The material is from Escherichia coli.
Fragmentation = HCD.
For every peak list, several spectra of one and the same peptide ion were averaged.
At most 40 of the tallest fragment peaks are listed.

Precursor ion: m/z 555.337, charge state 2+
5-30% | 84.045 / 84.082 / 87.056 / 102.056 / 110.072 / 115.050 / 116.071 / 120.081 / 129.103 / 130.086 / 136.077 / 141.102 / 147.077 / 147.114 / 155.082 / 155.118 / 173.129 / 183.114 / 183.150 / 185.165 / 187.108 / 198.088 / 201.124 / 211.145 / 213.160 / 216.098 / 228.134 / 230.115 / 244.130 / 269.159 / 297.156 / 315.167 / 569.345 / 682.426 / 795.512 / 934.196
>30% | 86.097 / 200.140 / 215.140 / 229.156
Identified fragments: 147.114 y1, 569.345 y5, 682.426 y6, 795.512 y7, 216.098 b2, 315.167 b3, 129.103 y1-H2O, 130.086 y1-NH3, 198.088 b2-H2O, 297.156 b3-H2O, 185.165 internal VI-CO, 213.160 internal VI, 215.140 internal TI, 244.130 internal T[+43.0058]V, 84.082 immonium K-NH3, 86.097 immonium L/I, 110.072 immonium H
Rank 1: AT[+43.0058]VILAHTIK
Reliability: high, 99%
Also possible: none found
Mods: carbamylation on T2 | Theoretical neutral mass: 1108.6604 Da | Protein match: Pyruvate dehydrogenase E1 component (aceE, P0AFG8) | Protein positions: 384-393 | Taxon: Escherichia coli | Residues the ladder does not order: A1-T2, A6-I9